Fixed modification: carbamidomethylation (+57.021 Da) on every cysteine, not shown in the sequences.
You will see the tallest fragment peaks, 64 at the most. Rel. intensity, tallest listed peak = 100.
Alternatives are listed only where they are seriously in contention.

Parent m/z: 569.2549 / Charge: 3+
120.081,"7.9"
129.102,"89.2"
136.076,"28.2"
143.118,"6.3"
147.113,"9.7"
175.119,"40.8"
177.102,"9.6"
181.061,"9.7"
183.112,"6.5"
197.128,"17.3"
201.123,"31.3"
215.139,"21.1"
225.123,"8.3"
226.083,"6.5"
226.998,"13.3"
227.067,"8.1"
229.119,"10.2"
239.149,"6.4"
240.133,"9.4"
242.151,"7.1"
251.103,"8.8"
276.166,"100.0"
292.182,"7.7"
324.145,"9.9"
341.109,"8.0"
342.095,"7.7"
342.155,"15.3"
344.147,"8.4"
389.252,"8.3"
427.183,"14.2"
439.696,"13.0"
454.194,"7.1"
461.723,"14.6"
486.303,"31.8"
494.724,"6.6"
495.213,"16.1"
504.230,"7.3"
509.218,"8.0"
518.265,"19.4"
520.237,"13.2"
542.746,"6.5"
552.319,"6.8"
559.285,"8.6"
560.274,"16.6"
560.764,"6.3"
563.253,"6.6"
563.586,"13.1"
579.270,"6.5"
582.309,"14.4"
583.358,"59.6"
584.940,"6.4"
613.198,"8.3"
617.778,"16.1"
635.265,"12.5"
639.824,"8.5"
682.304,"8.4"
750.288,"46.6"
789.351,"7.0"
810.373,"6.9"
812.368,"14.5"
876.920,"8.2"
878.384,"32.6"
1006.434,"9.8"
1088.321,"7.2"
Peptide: QDDIDLQKDDEDTR [secure]
Molecular formula: C67H108N20O32
Precursor error: -0.6 ppm
Cleavages seen: 10 of 13
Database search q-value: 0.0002
Protein match: Telomeric repeat-binding factor 2-interacting protein 1 (TERF2IP, Q9NYB0)
Protein's organism: Homo sapiens
Fragment matches: 175.119 is y(1) +R, 276.166 is y(2) +T, 520.237 is y(4) +ED, 635.265 is y(5) +D, 750.288 is y(6) +D, 878.384 is y(7) +K, 439.696 is y(7)^2, 1006.434 is y(8) +Q, 560.274 is y(9)^2 +L, 617.778 is y(10)^2 +D, 789.351 is y(13)^2 +DDI, 494.724 is y(8)-H2O^2, 495.213 is y(8)-NH3^2, 226.083 is b(2)-H2O, 227.067 is b(2)-NH3, 341.109 is b(3)-H2O, 342.095 is b(3)-NH3, 454.194 is b(4)-H2O, 682.304 is b(6)-H2O, 810.373 is b(7)-H2O, 563.253 is parent-H2O^3, 563.586 is parent-NH3^3, 344.147 is internal-DDI

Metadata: The sample under study is from Homo sapiens. Digestion: trypsin. Instrument = Orbitrap Exploris 480; fragmentation = HCD.